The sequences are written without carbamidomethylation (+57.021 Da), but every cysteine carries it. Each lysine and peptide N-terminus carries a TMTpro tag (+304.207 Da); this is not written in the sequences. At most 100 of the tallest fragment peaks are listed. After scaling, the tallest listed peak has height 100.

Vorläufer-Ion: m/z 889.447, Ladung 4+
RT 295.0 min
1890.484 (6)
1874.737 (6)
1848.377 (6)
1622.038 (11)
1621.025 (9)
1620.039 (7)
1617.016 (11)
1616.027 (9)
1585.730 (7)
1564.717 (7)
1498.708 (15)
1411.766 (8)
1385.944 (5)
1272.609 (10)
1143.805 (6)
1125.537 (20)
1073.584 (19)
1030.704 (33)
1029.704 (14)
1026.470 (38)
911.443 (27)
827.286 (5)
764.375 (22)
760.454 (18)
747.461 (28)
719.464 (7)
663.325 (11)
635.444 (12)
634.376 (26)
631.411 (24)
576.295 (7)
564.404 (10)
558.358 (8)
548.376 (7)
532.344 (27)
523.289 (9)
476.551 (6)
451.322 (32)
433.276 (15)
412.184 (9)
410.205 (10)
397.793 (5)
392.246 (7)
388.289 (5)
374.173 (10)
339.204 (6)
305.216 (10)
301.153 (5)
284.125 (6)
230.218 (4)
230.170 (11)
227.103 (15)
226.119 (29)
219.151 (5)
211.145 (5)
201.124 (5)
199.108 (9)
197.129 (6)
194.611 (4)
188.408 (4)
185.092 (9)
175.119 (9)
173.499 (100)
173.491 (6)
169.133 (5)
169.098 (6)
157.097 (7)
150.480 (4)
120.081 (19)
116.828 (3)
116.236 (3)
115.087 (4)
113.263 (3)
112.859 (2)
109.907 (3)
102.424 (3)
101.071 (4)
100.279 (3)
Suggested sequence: QVVEEPSPQLPADQFSPEFVDFTSQCLR
Chance of being right: 0.90
Mods: only the fixed ones
Molecular formula: C152[13C]7H241N37[15N]2O51S
Share of listed intensity explained: 39%
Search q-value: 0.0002
Protein match: Dual specificity mitogen-activated protein kinase kinase 3 (Map2k3, O09110)
Protein positions: 280-307
Peak identities:
m/z 101.071: imm Q
m/z 120.081: imm F
m/z 175.119: y1
m/z 284.125: internal PAD
m/z 305.216: intact tag
m/z 339.204: internal PQL
m/z 374.173: y6-NH3^2+
m/z 410.205: internal PSPQ
m/z 412.184: internal PADQ
m/z 433.276: b1
m/z 523.289: internal PSPQL
m/z 532.344: b2
m/z 576.295: y4
m/z 631.411: b3
m/z 663.325: y5
m/z 760.454: b4
m/z 764.375: y6
m/z 911.443: y7
m/z 1026.470: y8
m/z 1073.584: b7
m/z 1125.537: y9
m/z 1272.609: y10
m/z 1411.766: b10
m/z 1498.708: y12
m/z 1585.730: y13

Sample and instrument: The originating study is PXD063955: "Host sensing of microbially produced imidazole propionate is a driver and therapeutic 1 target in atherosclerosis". The sample was taken from Mus musculus. The protein sample was treated with trypsin for digestion. The instrument in this experiment was Orbitrap Fusion; ions were fragmented by HCD.